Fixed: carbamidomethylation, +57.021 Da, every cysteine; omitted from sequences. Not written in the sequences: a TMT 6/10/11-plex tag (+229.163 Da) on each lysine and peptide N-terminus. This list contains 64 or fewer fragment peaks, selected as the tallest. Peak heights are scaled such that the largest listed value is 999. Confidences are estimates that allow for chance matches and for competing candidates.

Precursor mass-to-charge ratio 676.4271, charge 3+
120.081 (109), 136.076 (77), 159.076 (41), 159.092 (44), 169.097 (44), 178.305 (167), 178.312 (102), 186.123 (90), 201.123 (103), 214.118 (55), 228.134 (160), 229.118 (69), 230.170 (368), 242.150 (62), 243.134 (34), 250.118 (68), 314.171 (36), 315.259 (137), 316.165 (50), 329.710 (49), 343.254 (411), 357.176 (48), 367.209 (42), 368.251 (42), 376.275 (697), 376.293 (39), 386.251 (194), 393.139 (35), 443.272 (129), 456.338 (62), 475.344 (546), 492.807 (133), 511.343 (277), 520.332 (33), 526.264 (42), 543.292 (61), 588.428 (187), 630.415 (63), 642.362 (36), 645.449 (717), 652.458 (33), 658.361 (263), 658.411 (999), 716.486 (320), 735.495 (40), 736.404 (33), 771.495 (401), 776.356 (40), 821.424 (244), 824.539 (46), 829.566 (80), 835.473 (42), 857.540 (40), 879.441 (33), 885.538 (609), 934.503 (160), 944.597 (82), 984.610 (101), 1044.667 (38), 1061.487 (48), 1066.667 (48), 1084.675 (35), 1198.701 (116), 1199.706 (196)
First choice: IPAFLNVVDIAGLVK - very strong, 99%
Molecular formula: C91[13C]8H165N19[15N]2O23
Theoretical neutral mass: 2026.2596 Da
Share of listed intensity explained: 73%
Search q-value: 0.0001
From protein: Obg-like ATPase 1 (Ola1, Q9CZ30)
Position in protein: 84-98
Taxon: Mus musculus
Precursor neutral mass: 2026.259 Da
Order not shown by the fragments: P2-A3
Marked peaks: 658.411: b4, 645.449: y4, 376.275: y1, 885.538: b6, 475.344: y2, 343.254: b1, 771.495: b5, 230.170: tag ion, 716.486: y5, 511.343: b3, 588.428: y3, 228.134: internal LN, 315.259: a1, 1198.701: b9, 120.081: imm(F), 201.123: internal DI-CO, 984.610: b7, 186.123: internal NV-CO, 944.597: y7, 829.566: y6, 229.118: internal DI, 630.415: a4, 242.150: internal IAG, 543.292: internal PAFLN, 214.118: internal NV, 316.165: internal PAF, 357.176: internal DIAG, 169.097: internal PA, 857.540: a6, 314.171: internal VVD, 642.362: internal PAFLNV

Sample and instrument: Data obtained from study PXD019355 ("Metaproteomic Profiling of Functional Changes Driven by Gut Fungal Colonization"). In terms of species, the sample is from Mus musculus. The sample: material: jejunal tissue. The proteins underwent trypsin digestion. Acquisition details: instrument Orbitrap Fusion Lumos, fragmentation HCD.